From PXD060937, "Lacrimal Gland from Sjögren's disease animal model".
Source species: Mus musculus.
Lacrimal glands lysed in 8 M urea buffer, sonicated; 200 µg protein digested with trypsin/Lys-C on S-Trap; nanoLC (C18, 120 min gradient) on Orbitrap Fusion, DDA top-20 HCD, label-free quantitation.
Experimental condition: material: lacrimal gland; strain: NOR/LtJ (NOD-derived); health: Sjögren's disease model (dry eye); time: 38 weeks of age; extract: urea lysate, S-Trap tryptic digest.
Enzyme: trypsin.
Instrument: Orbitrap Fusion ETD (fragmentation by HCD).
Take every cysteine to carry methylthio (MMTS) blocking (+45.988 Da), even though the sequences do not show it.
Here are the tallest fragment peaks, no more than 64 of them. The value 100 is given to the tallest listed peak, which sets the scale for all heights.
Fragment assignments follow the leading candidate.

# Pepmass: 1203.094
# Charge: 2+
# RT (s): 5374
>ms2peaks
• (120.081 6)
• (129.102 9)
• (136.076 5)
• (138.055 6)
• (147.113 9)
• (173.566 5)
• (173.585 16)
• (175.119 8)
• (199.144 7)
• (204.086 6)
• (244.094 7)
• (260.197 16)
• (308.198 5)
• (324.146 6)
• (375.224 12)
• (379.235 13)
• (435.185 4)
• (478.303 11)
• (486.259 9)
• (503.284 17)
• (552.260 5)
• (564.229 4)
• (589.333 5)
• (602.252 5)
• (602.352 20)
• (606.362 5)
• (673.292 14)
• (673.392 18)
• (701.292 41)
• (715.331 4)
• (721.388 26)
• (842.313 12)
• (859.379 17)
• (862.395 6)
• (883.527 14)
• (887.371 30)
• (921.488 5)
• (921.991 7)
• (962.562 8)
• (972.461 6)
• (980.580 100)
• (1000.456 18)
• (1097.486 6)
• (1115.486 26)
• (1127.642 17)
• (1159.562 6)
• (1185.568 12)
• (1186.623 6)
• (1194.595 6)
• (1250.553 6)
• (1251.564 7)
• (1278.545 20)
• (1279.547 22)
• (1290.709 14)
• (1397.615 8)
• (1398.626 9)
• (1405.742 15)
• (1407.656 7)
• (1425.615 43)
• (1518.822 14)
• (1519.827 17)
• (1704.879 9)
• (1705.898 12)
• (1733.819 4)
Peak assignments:
ion	m/z
y1	147.113
y2	260.197
y3	375.224
y4	503.284
y5	602.352
y6	673.392
y8	883.527
y9	980.580
y10	1127.642
y11	1290.709
y12	1405.742
y13	1518.822
y15(2+)	921.488
b4	435.185
b5	564.229
b6	701.292
b7	887.371
b8	1000.456
b9	1115.486
b10	1278.545
b11	1425.615
y1-18	129.102
y4-17	486.259
y9-18	962.562
a6	673.292
a7	859.379
a8	972.461
a10	1250.553
a11	1397.615
prec-17(2+)	1194.595
internal QD	244.094
internal PPL	308.198
internal HW	324.146
internal PPLA	379.235
internal PPLAV	478.303
internal HWLD	552.260
internal PPLAVQ	606.362
imm. F	120.081
imm. Y	136.076
y15(2+) iso1	921.991
a10 iso1	1251.564
b10 iso1	1279.547
a11 iso1	1398.626
y13 iso1	1519.827
Possible identities:
* FSEAEHWLDYFPPLAVQDLK - confident, 99%
Elemental formula: C115H161N25O32 | Calculated mass: 2404.1739 Da | Explained intensity: 80% | From protein: Leucine--tRNA ligase, cytoplasmic (Lars1, Q8BMJ2) | Location: 176-195 | Taxon: Mus musculus | Order not shown by the fragments: F1-A4, P13-L14